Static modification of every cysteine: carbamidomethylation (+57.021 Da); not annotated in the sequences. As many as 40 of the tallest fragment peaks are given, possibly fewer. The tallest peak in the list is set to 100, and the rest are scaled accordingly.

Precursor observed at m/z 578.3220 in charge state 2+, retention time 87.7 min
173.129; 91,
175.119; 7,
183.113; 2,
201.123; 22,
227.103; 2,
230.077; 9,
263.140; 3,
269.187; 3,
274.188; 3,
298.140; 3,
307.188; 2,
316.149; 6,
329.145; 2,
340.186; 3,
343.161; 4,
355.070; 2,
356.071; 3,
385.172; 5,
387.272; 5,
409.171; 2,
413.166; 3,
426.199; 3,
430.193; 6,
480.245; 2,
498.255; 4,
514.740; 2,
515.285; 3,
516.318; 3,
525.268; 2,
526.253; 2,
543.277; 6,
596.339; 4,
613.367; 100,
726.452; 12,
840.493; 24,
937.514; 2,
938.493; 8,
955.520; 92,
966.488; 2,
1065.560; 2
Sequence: TVDNLPEIVR
Estimated probability: 0.99
Modifications: none | Chemical formula: C50H86N14O17 | Intensity explained: 93% | Bonds covered: 8 of 9 | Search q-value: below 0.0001 | Observed mass: 1154.629 Da
Ion assignments:
173.13	a2
175.12	y1
183.11	b2-H2O
201.12	b2
227.10	PE internal
230.08	DN internal
274.19	y2
298.14	b3-H2O
307.19	y5²⁺
316.15	b3
329.15	VDN internal
340.19	LPE internal
343.16	DNL internal
387.27	y3
413.17	b4-NH3
430.19	b4
515.29	a5
516.32	y4
525.27	b5-H2O
526.25	b5-NH3
543.28	b5
596.34	y5-NH3
613.37	y5
726.45	y6
840.49	y7
937.51	y8-H2O
938.49	y8-NH3
955.52	y8

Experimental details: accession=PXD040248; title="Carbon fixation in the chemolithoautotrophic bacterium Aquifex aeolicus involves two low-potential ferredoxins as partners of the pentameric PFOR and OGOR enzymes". Taxonomy: Aquifex aeolicus. The sample: strain: VF5; material: cells; medium: SME mineral medium with thiosulfate under H2/CO2; time: late exponential phase; extract: total protein extract (5% SDS), S-Trap digestion. Proteins were subjected to digestion with trypsin. Instrument: Q Exactive, HCD.